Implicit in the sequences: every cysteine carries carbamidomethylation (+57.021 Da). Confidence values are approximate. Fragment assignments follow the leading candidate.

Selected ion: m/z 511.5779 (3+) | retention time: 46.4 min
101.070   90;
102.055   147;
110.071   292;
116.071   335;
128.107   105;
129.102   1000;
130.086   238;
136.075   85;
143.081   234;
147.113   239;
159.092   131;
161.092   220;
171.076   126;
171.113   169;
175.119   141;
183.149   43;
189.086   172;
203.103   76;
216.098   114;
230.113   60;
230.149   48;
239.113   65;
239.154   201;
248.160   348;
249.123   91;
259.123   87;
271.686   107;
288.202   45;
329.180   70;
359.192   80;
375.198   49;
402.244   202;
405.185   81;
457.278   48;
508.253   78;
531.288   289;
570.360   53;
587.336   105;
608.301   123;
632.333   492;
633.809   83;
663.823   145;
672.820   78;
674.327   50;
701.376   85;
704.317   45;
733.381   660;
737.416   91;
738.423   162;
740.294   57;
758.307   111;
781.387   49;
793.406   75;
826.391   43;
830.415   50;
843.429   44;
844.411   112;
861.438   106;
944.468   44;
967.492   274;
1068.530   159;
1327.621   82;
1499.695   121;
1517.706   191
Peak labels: 147.113 y1; 248.160 y2; 587.336 y5; 701.376 y6; 830.415 y7; 967.492 y8; 1068.530 y9; 608.301 y10++; 672.820 y11++; 189.086 b2; 129.102 y1-H2O; 130.086 y1-NH3; 230.149 y2-H2O; 116.071 y2-NH3++; 359.192 y3-H2O; 1327.621 y11-NH3; 663.823 y11-H2O++; 171.076 b2-H2O; 161.092 a2; 102.055 imm(E); 110.071 imm(H)
Proposed sequence: STEFTHENPLETK (confidence 99%)
Mods: none; Molecular formula: C66H101N17O25; Precursor error: -2.3 ppm; Bond coverage: 9 of 12; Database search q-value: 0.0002; Neutral mass: 1531.712 Da

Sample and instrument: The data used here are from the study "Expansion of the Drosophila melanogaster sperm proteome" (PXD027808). The sample under study is from Drosophila melanogaster. Sample conditions: strain: w1118; material: sperm from seminal vesicles; time: 7 days old; medium: cornmeal medium. Protein cleavage by trypsin. Source instrument: Q Exactive.